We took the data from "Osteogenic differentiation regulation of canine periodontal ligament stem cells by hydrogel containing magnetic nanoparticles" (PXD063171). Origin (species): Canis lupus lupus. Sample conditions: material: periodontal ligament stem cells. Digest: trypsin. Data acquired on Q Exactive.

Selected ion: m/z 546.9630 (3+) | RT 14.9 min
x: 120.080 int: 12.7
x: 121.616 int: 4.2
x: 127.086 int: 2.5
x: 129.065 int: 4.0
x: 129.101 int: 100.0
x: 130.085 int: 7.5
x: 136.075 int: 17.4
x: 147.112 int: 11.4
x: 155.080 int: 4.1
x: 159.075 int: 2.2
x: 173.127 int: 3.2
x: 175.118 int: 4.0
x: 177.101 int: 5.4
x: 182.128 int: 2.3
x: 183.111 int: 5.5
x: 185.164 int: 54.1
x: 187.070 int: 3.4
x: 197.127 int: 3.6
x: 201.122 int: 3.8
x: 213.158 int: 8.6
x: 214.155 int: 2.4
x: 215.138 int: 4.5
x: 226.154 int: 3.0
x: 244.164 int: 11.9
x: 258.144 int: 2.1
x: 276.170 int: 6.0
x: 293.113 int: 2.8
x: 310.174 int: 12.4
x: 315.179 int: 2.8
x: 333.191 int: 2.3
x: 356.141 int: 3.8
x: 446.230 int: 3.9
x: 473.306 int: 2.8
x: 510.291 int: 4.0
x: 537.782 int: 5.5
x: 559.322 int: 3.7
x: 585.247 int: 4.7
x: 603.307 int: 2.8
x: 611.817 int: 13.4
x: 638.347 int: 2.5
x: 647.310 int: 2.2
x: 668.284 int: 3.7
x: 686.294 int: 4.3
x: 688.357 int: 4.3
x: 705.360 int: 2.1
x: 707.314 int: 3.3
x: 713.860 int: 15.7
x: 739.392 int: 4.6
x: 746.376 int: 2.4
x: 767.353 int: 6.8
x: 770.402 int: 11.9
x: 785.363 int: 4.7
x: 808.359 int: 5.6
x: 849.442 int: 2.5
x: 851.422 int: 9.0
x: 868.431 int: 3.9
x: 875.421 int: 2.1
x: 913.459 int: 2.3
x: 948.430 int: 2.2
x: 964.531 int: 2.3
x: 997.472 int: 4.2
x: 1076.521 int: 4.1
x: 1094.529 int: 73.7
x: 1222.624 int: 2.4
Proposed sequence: VIGFKPEETQTVYK
Est. probability: 0.99
Alternative assignments: -
PTMs: none | Molecular formula: C76H119N17O23 | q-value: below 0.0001 | Protein match: Unconventional myosin-Id (MYO1D, F1PRN2) | Protein positions: 256-269 | Protein's organism: Canis lupus | Observed mass: 1637.867 Da
Identified fragments: y1 147.112; y2 310.174; y4 510.291; y5 638.347; y6 739.392; y7 868.431; y8 997.472; y9 1094.529; y10 1222.624; y10^2+ 611.817; y12^2+ 713.860; y13^2+ 770.402; b2 213.158; y1-H2O 129.101; y1-NH3 130.085; y9-H2O 1076.521; y10-NH3^2+ 603.307; a2 185.164; TV-CO internal 173.127; TV-H2O internal 183.111; TV internal 201.122; KP internal 226.154; FK internal 276.170; GFK internal 333.191; PEE internal 356.141; PEETQ internal 585.247; PEETQT internal 686.294; imm(F) 120.080; imm(Y) 136.075